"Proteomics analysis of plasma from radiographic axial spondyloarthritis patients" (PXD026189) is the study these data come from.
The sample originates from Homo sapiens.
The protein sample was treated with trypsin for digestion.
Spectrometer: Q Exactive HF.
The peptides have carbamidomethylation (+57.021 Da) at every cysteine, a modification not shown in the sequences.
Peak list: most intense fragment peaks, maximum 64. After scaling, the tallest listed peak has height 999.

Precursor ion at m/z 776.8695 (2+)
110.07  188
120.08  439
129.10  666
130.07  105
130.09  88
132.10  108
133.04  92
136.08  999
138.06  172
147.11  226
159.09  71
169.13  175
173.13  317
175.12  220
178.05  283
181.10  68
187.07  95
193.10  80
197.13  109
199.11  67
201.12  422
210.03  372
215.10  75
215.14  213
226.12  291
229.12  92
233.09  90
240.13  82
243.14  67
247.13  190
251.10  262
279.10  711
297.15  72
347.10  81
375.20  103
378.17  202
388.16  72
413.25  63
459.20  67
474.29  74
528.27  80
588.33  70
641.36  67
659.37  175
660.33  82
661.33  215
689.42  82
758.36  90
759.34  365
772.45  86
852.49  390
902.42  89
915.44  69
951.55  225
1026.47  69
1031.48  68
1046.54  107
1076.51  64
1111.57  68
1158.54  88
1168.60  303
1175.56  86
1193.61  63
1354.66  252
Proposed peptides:
* YDVENCLANKVDL [confident]
Modifications: only the fixed ones
Formula: C66H105N17O24S
Bonds covered: 8 of 12
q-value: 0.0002
Protein's organism: Homo sapiens
Observed mass: 1551.724 Da
Termini: one end was not made by the enzyme
Annotation: 132.10: y1; 133.04: immonium C(cam); 136.08: immonium Y; 229.12: y2-H2O; 247.13: y2; 251.10: a2; 279.10: b2; 378.17: b3; 388.16: int NCL; 413.25: int ANKV; 459.20: int NCLA; 474.29: y4; 588.33: y5; 641.36: y6-H2O; 659.37: y6; 772.45: y7; 1158.54: y10-NH3; 1175.56: y10